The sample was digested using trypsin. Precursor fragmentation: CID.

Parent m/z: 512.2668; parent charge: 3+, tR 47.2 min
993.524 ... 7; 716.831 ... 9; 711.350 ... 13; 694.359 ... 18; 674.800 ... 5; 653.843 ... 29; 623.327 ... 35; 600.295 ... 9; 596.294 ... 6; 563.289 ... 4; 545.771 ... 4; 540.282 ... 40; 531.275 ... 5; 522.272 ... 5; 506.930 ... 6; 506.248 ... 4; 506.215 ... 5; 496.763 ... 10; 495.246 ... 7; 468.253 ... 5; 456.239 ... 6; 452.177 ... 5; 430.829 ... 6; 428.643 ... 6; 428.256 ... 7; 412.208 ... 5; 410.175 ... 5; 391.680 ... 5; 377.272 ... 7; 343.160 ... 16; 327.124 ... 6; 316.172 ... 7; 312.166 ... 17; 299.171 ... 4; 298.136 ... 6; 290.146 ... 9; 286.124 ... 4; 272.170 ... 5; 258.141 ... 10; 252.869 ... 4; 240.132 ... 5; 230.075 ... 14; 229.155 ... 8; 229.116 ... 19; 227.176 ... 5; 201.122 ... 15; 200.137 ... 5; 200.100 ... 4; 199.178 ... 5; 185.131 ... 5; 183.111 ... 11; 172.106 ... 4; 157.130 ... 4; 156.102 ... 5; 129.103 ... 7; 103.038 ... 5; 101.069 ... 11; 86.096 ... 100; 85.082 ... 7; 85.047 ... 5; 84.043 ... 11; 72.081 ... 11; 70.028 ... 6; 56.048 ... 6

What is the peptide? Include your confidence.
{"LDNISGLQAPVHDR": "90%"}

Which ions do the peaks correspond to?
y2 290.146
y5 623.327
y5++ 312.166
y6 694.359
y8++ 468.253
y9++ 496.763
y10++ 540.282
y12++ 653.843
y13++ 711.350
b2 229.116
b3 343.160
b4 456.239
b6 600.295
y3-NH3 410.175
y10-H2O++ 531.275
a2 201.122
int QA-CO 172.106
int QA 200.100
int DN 230.075
int ISG-H2O 240.132
int ISG 258.141
int GLQ 299.171
immonium V 72.081
immonium Q-NH3 84.043
immonium L/I 86.096
immonium Q 101.069

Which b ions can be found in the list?
b2, b3, b4 and b6.

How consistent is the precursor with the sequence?
Expected m/z 512.2706; deviation -7.4 ppm.